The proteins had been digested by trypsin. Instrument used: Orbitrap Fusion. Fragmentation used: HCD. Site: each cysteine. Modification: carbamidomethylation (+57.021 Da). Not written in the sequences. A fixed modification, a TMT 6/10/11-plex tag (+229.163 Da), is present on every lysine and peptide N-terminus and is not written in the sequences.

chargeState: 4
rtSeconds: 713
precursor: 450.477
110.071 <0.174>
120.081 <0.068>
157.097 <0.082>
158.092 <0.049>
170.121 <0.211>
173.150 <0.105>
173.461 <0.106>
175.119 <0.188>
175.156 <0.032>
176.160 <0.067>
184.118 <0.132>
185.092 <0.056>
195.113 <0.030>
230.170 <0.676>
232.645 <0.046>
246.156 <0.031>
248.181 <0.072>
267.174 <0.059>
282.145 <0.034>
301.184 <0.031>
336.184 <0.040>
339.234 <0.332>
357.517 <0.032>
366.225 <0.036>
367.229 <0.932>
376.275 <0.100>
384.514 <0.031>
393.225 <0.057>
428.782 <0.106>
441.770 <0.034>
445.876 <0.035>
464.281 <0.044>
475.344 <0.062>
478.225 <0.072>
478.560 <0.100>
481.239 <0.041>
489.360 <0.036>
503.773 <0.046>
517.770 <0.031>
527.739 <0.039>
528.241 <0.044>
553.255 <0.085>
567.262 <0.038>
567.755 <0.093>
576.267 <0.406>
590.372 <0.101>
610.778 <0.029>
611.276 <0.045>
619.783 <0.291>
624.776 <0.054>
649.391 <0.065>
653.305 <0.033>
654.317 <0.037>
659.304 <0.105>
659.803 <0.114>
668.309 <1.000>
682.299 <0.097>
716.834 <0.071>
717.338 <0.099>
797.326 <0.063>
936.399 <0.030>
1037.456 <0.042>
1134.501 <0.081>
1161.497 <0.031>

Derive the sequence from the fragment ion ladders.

With a charge of 4+, the precursor at m/z 450.477 amounts to 1797.879 Da as a neutral molecule.

y ladder (C-terminus first), start = water + proton (19.018):
y1 175.119: +156.101 = R
y2 246.156: +71.037 = A
y3 393.225: +147.069 = F
y4 553.255: +160.030 = C(+57.02)
y5 682.299: +129.044 = E
y6 797.326: +115.027 = D
The whole peptide (MH+) lies 1001.56 above the last y ion, matching a gap of unknown composition

In the b series, reading runs from the N-terminus and begins at a proton (1.007):
b1 367.229: +366.222 = H with the terminal +229.16
b2 464.281: +97.052 = P

Across the two ladders, b 464.281 to the complement of y 797.326: 538.29 = a gap of unknown composition

Sequence with mass gaps: HP[538.29]DECFAR.

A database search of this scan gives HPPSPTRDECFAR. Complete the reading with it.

The gap of 538.29 is PSPTR, calculated 538.286.
The whole peptide comes to 1797.878 Da, against 1797.879 measured.

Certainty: very strong, 99%
Ion assignments: 668.309 is y11++ | 367.229 is b1+ | 230.170 is tag ion | 576.267 is y9++ | 339.234 is a1+ | 619.783 is y10++ | 175.119 is y1+ | 110.071 is imm(H) | 184.118 is b1++ | 659.803 is y11-H2O++ iso1 | 659.304 is y11-H2O++ | 478.560 is y12+++ iso1 | 717.338 is y12++ iso1 | 682.299 is y5+ | 567.755 is y9-NH3++ | 553.255 is y4+ | 157.097 is internal-PS-CO | 1134.501 is y9-NH3+ | 478.225 is y12+++ | 716.834 is y12++ | 120.081 is imm(F) | 797.326 is y6+ | 393.225 is y3+ | 185.092 is internal-PS | 158.092 is y1-NH3+ | 232.645 is b2++ | 611.276 is y10-NH3++ | 464.281 is b2+ | 528.241 is y8++ iso1 | 1037.456 is y8-NH3+ | 527.739 is y8++ | 567.262 is y9-H2O++ | 654.317 is internal-PSPTRD | 445.876 is y11+++ | 282.145 is internal-PPS | 246.156 is y2+ | 384.514 is y9+++ | 936.399 is y7-NH3+ | 195.113 is internal-PP | 610.778 is y10-H2O++